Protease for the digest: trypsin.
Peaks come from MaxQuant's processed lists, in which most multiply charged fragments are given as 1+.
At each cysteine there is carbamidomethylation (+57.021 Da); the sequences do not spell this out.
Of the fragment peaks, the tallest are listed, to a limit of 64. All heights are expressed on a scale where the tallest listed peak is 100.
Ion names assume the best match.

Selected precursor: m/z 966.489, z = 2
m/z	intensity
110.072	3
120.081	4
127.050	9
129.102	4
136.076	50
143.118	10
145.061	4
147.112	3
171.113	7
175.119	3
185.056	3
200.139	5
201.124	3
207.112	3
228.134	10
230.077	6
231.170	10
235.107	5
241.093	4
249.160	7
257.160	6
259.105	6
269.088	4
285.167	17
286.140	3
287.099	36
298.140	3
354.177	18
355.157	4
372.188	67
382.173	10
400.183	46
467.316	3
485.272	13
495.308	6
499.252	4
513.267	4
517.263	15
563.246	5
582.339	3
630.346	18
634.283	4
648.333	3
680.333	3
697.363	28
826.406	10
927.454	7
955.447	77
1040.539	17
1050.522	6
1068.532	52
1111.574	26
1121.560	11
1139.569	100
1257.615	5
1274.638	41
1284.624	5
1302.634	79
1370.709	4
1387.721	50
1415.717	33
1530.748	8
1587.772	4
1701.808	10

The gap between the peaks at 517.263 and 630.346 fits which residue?
The two peaks differ by 113.083; this matches leucine or isoleucine (L/I), residue mass 113.084.

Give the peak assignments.
231.170 y2 | 517.263 y6 | 630.346 y7 | 285.167 b2 | 495.308 b4 | 582.339 b5 | 697.363 b6 | 826.406 b7 | 955.447 b8 | 1068.532 b9 | 1139.569 b10 | 1302.634 b11 | 1415.717 b12 | 1530.748 b13 | 1587.772 b14 | 1701.808 b16 | 680.333 b6-NH3 | 1050.522 b9-H2O | 1121.560 b10-H2O | 1284.624 b11-H2O | 927.454 a8 | 1040.539 a9 | 1111.574 a10 | 1274.638 a11 | 1387.721 a12 | 143.118 internal GI-CO | 171.113 internal GI | 201.124 internal LS | 207.112 internal AY-CO | 228.134 internal GGI | 230.077 internal N[+0.9840]GG | 235.107 internal AY | 286.140 internal IN[+0.9840]G | 287.099 internal N[+0.9840]GGG | 136.076 imm. Y

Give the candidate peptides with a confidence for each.
RQPLSDEEIAYIN[+0.9840]GGGIV (0.99)

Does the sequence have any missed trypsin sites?
1 missed: after R1.

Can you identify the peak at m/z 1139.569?
m/z 1139.569 is b10: the first 10 residues (RQPLSDEEIA), charge 1+.